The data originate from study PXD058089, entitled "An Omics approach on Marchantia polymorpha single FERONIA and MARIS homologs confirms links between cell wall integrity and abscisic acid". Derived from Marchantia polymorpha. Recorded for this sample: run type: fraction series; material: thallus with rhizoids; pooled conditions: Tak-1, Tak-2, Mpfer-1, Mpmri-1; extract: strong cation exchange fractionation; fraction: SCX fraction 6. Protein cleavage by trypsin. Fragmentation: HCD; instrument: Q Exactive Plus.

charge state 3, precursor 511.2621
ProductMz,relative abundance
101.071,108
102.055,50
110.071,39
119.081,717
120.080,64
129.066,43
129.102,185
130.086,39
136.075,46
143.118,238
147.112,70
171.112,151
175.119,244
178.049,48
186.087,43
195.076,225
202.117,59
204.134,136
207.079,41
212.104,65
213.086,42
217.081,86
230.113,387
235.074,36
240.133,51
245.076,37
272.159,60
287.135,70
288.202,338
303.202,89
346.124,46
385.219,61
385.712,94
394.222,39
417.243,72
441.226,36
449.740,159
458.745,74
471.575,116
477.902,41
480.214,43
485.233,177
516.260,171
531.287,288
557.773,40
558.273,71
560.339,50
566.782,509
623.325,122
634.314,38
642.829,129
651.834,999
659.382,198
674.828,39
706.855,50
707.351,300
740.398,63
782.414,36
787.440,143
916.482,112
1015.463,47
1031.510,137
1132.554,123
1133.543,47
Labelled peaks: 175.119 (y1), 288.202 (y2), 417.243 (y3), 531.287 (y4), 659.382 (y5), 787.440 (y6), 394.222 (y6 2+), 916.482 (y7), 458.745 (y7 2+), 1031.510 (y8), 516.260 (y8 2+), 1132.554 (y9), 566.782 (y9 2+), 623.325 (y10 2+), 651.834 (y11 2+), 230.113 (b2), 287.135 (b3), 558.273 (b10 2+), 385.219 (y6-H2O 2+), 385.712 (y6-NH3 2+), 449.740 (y7-H2O 2+), 557.773 (y9-H2O 2+), 642.829 (y11-H2O 2+), 706.855 (y12-H2O 2+), 707.351 (y12-NH3 2+), 212.104 (b2-H2O), 213.086 (b2-NH3), 202.117 (a2), 143.118 (GL-CO internal), 171.112 (GL internal), 186.087 (QG internal), 217.081 (TD internal), 245.076 (DE internal), 272.159 (GLT internal), 346.124 (TDE internal), 101.071 (immonium Q), 102.055 (immonium E)
Proposed peptide: TQGLTDEQKNEIR, probability 0.99
Backbone bonds with an ion: 11 of 12
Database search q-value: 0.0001
Stretches of unproven order: T1-Q2